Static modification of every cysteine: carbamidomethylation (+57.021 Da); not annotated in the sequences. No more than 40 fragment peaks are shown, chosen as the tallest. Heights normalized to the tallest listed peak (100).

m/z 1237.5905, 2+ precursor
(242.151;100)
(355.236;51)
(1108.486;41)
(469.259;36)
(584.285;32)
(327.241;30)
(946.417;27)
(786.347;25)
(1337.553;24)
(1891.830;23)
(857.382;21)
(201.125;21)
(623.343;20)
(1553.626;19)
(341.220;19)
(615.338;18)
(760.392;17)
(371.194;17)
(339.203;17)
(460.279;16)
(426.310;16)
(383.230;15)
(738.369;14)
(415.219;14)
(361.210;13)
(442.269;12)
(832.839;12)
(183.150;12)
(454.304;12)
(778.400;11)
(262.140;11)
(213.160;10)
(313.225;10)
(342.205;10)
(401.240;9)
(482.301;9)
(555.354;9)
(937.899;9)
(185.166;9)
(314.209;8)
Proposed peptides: {"AGIIVEPIQSEGGDNHASDDFFR": "99%"}
Modifications: none | Calculated mass: 2473.1510 Da | Error: +6.2 ppm | Matched intensity: 65% | From protein: 4-aminobutyrate aminotransferase, mitochondrial (ABAT, P80404) | Location: 288-310 | Observed mass: 2473.166 Da | Order taken from the database: A1-I3, P7-Q9, S10-E11, G12-D14, N15-H16, S18-D19, F21-R23
Annotated peaks:
- y3, 469.259
- y4, 584.285
- y6, 786.347
- y7, 857.382
- y9, 1108.486
- y12, 1337.553
- y14, 1553.626
- y17, 1891.830
- y17++, 946.417
- b3, 242.151
- b4, 355.236
- b5, 454.304
- y15-NH3++, 832.839
- y17-NH3++, 937.899
- a4, 327.241
- a5, 426.310
- IV-CO internal, 185.166
- IV internal, 213.160
- PIQ internal, 339.203
- IVE internal, 342.205

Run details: The sample originates from Homo sapiens. Conditions of this sample: clinical group: histologically normal; time: adult; material: liver; extract: basic reversed-phase peptide fractionation; method: basic reversed-phase fractionation, LTQ Orbitrap Velos; fraction: 02. Fragmented using HCD.